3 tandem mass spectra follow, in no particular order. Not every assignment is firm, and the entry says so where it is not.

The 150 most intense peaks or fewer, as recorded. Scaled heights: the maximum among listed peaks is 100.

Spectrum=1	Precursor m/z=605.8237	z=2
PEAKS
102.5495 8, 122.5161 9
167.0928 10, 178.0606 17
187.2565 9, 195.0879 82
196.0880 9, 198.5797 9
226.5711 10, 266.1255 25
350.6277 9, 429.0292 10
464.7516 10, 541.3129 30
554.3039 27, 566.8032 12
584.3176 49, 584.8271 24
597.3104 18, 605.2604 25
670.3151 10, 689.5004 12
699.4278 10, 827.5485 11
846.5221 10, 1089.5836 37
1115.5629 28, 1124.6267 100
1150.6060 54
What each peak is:
mz,ion
670.3151,y6
541.3129,b4
597.3104,p-NH3++
Possible peptides: {"ERVRTAGHER": "45%"}

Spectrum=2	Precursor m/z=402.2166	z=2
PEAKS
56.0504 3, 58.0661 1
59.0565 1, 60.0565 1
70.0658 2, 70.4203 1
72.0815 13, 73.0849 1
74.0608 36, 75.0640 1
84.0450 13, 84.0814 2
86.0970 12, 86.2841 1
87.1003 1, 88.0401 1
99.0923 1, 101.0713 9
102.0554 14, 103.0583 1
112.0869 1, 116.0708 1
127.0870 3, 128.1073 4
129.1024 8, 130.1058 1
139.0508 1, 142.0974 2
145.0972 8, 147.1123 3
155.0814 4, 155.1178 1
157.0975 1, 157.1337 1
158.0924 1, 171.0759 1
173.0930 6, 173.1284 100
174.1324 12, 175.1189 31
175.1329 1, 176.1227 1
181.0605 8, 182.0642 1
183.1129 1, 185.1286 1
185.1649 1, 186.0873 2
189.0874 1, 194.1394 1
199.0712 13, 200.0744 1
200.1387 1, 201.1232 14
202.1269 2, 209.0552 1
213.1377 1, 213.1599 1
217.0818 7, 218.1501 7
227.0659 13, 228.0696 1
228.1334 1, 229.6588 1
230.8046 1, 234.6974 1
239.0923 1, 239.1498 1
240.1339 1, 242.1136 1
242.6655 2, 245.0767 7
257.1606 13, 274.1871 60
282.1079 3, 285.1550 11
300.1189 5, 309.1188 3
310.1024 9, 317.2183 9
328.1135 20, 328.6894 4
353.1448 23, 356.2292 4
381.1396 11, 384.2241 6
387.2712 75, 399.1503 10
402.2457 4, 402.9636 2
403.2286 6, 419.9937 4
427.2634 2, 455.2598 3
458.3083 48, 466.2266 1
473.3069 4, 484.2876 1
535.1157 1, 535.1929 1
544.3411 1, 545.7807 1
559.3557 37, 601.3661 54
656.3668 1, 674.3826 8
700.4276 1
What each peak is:
mz,ion
175.1189,y1 +R
274.1871,y2 +V
387.2712,y3 +I
458.3083,y4 +A
229.6588,y4++
559.3557,y5 +T
674.3826,y6 +D
245.0767,b2 +ED
158.0924,y1-NH3
257.1606,y2-NH3
656.3668,y6-H2O
328.6894,y6-H2O++
227.0659,b2-H2O
328.1135,b3-H2O
399.1503,b4-H2O
102.0554,a1
217.0818,a2
145.0972,internal TA-CO
155.0814,internal TA-H2O
157.1337,internal AI-CO
173.0930,internal TA
185.1286,internal AI
185.1649,internal IV-CO
213.1599,internal IV
72.0815,imm. V
74.0608,imm. T
84.0450,imm. E-H2O
86.0970,imm. L/I
88.0401,imm. D
112.0869,imm. R-NH3
73.0849,imm. V 13C
75.0640,imm. T 13C
87.1003,imm. L/I 13C
103.0583,a1 13C
176.1227,y1 13C
228.0696,b2-H2O 13C
Possible peptides: {"EDTAIVR": "95%"}
Elemental formula: C33H58N10O13; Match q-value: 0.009

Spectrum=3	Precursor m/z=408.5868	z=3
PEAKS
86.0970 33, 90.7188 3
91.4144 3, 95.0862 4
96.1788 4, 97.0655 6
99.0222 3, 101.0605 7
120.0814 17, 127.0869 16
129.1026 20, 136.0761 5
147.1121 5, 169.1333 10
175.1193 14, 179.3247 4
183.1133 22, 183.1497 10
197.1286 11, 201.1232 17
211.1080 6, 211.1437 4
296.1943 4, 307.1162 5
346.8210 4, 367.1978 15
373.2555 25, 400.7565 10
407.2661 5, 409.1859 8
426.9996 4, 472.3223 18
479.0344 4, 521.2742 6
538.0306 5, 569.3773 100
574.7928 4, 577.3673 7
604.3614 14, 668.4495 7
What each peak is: no ion series assigned
Possible peptides: none found

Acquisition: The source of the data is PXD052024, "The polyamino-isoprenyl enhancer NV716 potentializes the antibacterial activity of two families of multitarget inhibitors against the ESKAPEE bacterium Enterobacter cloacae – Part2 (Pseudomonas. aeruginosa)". Sample: Pseudomonas aeruginosa BWHPSA046. Target proteins of the cyclophostin/cyclipostin analog inhibitor probe CyC32yne were captured from a total lysate of Pseudomonas aeruginosa PAO1 by click-chemistry activity-based protein profiling. Probe-treated lysate was compared with a DMSO control lysate by label-free proteomics. Protease for the digest: trypsin. Spectrometer: Q Exactive Plus. The peak lists were processed by MaxQuant, which moves fragments of known charge to their 1+ m/z.